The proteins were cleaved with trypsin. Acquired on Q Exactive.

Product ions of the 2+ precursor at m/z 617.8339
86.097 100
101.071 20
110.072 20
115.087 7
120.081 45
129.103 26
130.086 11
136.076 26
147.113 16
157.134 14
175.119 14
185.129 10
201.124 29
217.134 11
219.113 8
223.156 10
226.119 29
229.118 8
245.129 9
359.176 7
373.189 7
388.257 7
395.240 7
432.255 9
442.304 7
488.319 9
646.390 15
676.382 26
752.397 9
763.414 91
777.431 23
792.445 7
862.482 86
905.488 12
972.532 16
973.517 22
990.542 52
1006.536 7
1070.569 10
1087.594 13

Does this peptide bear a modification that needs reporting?
The answer is no.

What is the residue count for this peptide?
Length: 11 residues.

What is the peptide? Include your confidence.
FPQVSGMSLLR
Conf.: very strong

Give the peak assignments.
175.119 = y1; 488.319 = y4; 676.382 = y6; 763.414 = y7; 862.482 = y8; 990.542 = y9; 1087.594 = y10; 245.129 = b2; 373.189 = b3; 972.532 = y9-H2O; 973.517 = y9-NH3; 1070.569 = y10-NH3; 217.134 = a2; 201.124 = internal-SL; 226.119 = internal-PQ; 86.097 = L/I immonium; 101.071 = Q immonium; 120.081 = F immonium